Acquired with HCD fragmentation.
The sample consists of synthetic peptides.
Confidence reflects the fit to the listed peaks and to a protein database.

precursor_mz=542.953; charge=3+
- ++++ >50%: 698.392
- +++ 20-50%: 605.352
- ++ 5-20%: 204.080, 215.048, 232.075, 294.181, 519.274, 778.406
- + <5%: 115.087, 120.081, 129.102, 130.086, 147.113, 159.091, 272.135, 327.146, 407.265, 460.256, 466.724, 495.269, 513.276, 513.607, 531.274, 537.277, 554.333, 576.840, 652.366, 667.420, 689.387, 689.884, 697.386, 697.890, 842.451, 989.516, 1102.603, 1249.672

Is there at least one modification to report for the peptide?
Yes, modified as follows: carbamidomethylation on C2.

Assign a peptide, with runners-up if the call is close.
AC(cam)WGSRELLFLFK
Match confidence: 99%

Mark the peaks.
y11(2+) (698.392) | y10(2+) (605.352) | b2 (232.075) | y12(2+) (778.406) | y12(3+) (519.274) | a2 (204.080) | y2 (294.181) | Imm-F (120.081) | y1 (147.113) | Imm-W (159.091) | y1-H2O (129.102) | y11-NH3(2+) (689.884) | y4 (554.333) | precursor-NH3(3+) (537.277) | y5 (667.420) | y3 (407.265) | y9(2+) (576.840) | y11-H2O(2+) (689.387) | y1-NH3 (130.086)